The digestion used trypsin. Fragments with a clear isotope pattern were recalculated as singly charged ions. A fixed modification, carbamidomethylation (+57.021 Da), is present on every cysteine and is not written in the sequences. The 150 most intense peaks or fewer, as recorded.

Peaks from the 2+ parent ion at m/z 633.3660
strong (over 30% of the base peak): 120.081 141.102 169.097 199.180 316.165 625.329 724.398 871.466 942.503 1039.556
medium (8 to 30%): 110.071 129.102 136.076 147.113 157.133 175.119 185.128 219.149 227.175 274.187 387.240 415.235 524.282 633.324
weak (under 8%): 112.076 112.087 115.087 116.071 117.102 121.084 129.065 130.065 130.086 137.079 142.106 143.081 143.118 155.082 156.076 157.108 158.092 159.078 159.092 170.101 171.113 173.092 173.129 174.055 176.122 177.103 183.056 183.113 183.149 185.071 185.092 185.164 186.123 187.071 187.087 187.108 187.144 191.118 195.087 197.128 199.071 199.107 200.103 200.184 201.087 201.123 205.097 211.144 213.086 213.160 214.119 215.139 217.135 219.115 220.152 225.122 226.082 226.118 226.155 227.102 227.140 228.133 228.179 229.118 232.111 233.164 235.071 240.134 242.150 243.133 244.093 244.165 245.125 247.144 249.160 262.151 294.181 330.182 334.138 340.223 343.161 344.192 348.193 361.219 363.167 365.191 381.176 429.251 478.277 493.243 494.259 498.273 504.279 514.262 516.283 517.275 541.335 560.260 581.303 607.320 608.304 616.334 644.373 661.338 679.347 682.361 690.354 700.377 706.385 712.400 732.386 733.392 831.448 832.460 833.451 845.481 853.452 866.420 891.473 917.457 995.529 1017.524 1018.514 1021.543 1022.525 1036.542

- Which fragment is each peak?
  - 112.087: R-NH3 immonium
- 120.081: F immonium
- 121.084: F immonium iso1
- 136.076: Y immonium
- 137.079: Y immonium iso1
- 141.102: PA-CO internal
- 142.106: PA-CO internal iso1
- 157.108: y1-H2O
- 158.092: y1-NH3
- 169.097: PA internal
- 170.101: PA internal iso1
- 173.129: VT-CO internal
- 175.119: y1
- 176.122: y1 iso1
- 183.113: VT-H2O internal
- 183.149: LP-CO internal
- 187.108: VS internal
- 191.118: AF-CO internal
- 199.180: a2
- 200.184: a2 iso1
- 201.123: VT internal
- 211.144: LP internal
- 219.115: AF internal
- 219.149: FV-CO internal
- 220.152: FV-CO internal iso1
- 227.175: b2
- 228.179: b2 iso1
- 245.125: y2-NH3
- 247.144: FV internal
- 262.151: y2
- 316.165: PAF internal
- 330.182: FVT-H2O internal
- 344.192: y3-NH3
- 348.193: FVT internal
- 361.219: y3
- 415.235: PAFV internal
- 429.251: LPAF internal
- 516.283: PAFVT internal
- 524.282: y4
- 607.320: y5-H2O
- 608.304: y5-NH3
- 625.329: y5
- 679.347: PAFVTY internal
- 706.385: y6-H2O
- 724.398: y6
- 853.452: y7-H2O
- 871.466: y7
- 942.503: y8
- 1021.543: y9-H2O
- 1022.525: y9-NH3
- 1039.556: y9

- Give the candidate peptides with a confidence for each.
  LLPAFVTYVSR (99%)

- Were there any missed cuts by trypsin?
  None were missed.

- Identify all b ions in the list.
  b2.

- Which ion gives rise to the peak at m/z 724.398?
  You are looking at y6 at m/z 724.398, which corresponds to the last 6 residues (VTYVSR), charge 1+.

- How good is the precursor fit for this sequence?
  theoretical_mz=633.3663; error=-0.4 ppm.